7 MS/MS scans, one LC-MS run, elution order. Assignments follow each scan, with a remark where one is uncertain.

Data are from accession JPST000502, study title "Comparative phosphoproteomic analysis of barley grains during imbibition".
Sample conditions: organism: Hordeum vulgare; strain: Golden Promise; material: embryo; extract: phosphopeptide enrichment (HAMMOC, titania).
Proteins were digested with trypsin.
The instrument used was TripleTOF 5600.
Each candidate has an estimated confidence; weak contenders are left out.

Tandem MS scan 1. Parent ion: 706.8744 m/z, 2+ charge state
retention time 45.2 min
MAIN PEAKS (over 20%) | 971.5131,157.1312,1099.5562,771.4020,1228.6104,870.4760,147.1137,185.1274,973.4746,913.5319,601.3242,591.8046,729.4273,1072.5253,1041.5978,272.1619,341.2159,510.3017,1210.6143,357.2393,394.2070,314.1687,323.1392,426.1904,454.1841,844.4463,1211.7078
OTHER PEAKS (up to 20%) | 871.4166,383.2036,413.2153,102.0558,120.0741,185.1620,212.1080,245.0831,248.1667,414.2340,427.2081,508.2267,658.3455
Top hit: ALEGATVNFTYVK (confidence 99%)
Precursor mass error: -0.3 ppm | Explained intensity: 43% | Specificity: one end was not made by the enzyme
Fragment matches:
147.1137: y1
510.3017: y4
771.4020: y6
870.4760: y7
971.5131: y8
1228.6104: y11
185.1274: b2
314.1687: b3
1210.6143: y11-18
157.1312: a2
272.1619: int. ATV
102.0558: Imm-E

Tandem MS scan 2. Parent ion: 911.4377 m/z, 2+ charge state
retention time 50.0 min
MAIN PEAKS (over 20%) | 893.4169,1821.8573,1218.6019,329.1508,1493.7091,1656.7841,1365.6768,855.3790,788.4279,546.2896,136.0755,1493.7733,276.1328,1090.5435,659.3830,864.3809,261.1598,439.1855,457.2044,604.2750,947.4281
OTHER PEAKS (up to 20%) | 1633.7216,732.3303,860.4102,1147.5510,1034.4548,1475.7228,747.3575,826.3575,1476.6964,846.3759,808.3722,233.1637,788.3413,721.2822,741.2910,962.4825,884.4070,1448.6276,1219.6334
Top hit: FLIGDIESSQGAFQYF (confidence 99%)
Precursor mass error: -0.7 ppm | Explained intensity: 70% | Specificity: one end was not made by the enzyme
Fragment matches:
329.1508: y2
457.2044: y3
604.2750: y4
732.3303: y6
860.4102: y7
947.4281: y8
1034.4548: y9
1448.6276: y13
261.1598: b2
546.2896: b5
659.3830: b6
788.4279: b7
962.4825: b9
1090.5435: b10
1147.5510: b11
1218.6019: b12
1365.6768: b13
1493.7091: b14
1656.7841: b15
1475.7228: b14-18
1476.6964: b14-17
233.1637: a2
1821.8573: parent
276.1328: int. FQ
136.0755: Imm-Y

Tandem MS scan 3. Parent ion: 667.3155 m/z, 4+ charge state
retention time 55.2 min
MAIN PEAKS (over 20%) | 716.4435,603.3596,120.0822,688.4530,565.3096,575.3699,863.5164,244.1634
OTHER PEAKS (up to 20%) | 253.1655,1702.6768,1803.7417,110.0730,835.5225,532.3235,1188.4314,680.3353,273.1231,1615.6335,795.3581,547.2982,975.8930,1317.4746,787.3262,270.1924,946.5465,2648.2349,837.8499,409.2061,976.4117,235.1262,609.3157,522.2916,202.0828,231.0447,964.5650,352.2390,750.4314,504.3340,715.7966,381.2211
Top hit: LRVYAIFTSNAINC[Glutathione]DDPSHPK (confidence 90%)
Precursor mass error: +2.4 ppm | Explained intensity: 87%
Fragment matches:
244.1634: y2
381.2211: y3
565.3096: y5
680.3353: y6
795.3581: y7
1317.4746: y9
715.7966: y10(2+)
1615.6335: y12
1702.6768: y13
1803.7417: y14
975.8930: y15(2+)
270.1924: b2
532.3235: b4
603.3596: b5
716.4435: b6
863.5164: b7
964.5650: b8
547.2982: y5-18
253.1655: b2-17
352.2390: b3-17
946.5465: b8-18
575.3699: a5
688.4530: a6
835.5225: a7
202.0828: int. SN
110.0730: Imm-H
120.0822: Imm-F

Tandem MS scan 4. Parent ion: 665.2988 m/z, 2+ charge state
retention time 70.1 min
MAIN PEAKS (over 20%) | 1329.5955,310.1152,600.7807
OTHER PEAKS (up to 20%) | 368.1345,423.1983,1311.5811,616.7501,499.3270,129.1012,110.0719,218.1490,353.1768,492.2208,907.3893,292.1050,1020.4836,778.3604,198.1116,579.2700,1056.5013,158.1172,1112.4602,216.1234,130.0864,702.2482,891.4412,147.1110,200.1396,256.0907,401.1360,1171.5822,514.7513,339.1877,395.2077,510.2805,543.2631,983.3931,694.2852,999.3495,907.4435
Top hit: DGHLC[Glutathione]PALAK (confidence 90%)
Precursor mass error: -1.7 ppm | Explained intensity: 60%
Fragment matches:
147.1110: y1
218.1490: y2
499.3270: y5
907.3893: y6
1020.4836: y7
579.2700: y8(2+)
310.1152: b3
423.1983: b4
999.3495: b7
1112.4602: b8
129.1012: y1-18
130.0864: y1-17
200.1396: y2-18
292.1050: b3-18
1329.5955: parent
110.0719: Imm-H

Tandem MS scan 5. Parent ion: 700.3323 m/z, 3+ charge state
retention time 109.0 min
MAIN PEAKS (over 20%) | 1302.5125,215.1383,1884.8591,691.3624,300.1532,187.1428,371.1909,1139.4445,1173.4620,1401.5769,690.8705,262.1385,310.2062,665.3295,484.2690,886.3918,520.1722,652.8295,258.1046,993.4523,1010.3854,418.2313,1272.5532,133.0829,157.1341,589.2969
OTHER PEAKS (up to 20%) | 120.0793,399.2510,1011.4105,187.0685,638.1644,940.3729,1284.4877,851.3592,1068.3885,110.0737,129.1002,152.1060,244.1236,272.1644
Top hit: LTLADALVYAC[Glutathione]NQGVDK (confidence 65%)
Fragment matches:
262.1385: y2
418.2313: y4
1068.3885: y7
1139.4445: y8
1302.5125: y9
1401.5769: y10
886.3918: y14(2+)
1884.8591: y15
993.4523: y16(2+)
215.1383: b2
1284.4877: y9-18
187.1428: a2
300.1532: int. LAD
371.1909: int. LADA

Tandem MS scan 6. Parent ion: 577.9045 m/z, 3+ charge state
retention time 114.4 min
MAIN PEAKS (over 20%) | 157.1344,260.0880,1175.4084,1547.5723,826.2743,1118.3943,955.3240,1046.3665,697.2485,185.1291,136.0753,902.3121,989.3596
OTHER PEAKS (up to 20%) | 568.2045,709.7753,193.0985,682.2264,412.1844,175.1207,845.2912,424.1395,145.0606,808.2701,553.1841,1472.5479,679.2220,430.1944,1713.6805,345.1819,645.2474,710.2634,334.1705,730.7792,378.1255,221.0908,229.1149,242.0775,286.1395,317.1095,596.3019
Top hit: ALSGDLGYEENC[Glutathione]R (confidence 85%)
Precursor mass error: +2.3 ppm | Explained intensity: 70%
Fragment matches:
175.1207: y1
697.2485: y3
826.2743: y4
955.3240: y5
1118.3943: y6
1175.4084: y7
730.7792: y10(2+)
1547.5723: y11
185.1291: b2
808.2701: y4-18
596.3019: b7-18
157.1344: a2
145.0606: int. SG
193.0985: int. GY-28
221.0908: int. GY
242.0775: int. SGD-18
260.0880: int. SGD
286.1395: int. GDL
136.0753: Imm-Y

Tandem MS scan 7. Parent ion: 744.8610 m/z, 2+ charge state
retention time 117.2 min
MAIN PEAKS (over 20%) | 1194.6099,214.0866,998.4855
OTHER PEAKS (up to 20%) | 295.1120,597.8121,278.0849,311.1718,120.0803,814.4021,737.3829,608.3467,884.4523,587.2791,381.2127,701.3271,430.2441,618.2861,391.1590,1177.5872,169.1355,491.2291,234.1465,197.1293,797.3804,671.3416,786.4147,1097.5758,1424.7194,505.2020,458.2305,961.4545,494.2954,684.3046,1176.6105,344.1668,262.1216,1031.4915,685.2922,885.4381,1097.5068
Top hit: unassigned